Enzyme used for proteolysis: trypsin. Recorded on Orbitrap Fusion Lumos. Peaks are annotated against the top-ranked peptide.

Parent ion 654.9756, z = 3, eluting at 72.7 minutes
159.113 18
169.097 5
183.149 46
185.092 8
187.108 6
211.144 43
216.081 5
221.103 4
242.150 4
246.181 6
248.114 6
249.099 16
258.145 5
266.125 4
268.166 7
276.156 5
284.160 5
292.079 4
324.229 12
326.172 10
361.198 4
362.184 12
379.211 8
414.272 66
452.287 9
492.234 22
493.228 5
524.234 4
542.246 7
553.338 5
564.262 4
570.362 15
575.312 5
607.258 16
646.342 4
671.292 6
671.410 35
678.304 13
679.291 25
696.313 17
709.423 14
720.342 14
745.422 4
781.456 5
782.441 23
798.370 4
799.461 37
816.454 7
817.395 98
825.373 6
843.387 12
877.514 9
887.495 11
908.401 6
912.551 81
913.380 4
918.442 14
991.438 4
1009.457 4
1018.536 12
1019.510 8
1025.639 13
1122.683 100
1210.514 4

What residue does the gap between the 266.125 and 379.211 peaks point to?
That is a gap of 113.086, so it matches leucine or isoleucine (L/I) (residue mass 113.084).

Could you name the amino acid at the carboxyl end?
Lysine (K).

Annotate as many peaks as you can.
{"y2 +EK": 276.156, "y4 +SE": 492.234, "y5 +D": 607.258, "y6 +L": 720.342, "y7 +P": 817.395, "y8 +T": 918.442, "b2 +QH": 266.125, "b3 +I": 379.211, "b6 +MAD": 696.313, "b7 +F": 843.387, "y2-H2O": 258.145, "b2-H2O": 248.114, "b2-NH3": 249.099, "b3-H2O": 361.198, "b3-NH3": 362.184, "b4-NH3": 493.228, "b5-NH3": 564.262, "b6-H2O": 678.304, "b6-NH3": 679.291, "b7-H2O": 825.373, "int. PLD": 326.172, "int. PLDSE": 542.246, "int. PLDSEE": 671.292}

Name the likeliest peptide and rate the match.
QHIMADFTTTPLDSEEK (confident)
Probable co-eluting peptide: SVPIIQTGVPAVK (2+), giving b2 187.108, y2 246.181, b3 284.160, y4 414.272, y6 570.362, y7 671.410, y9 912.551, y10 1025.639, y11 1122.683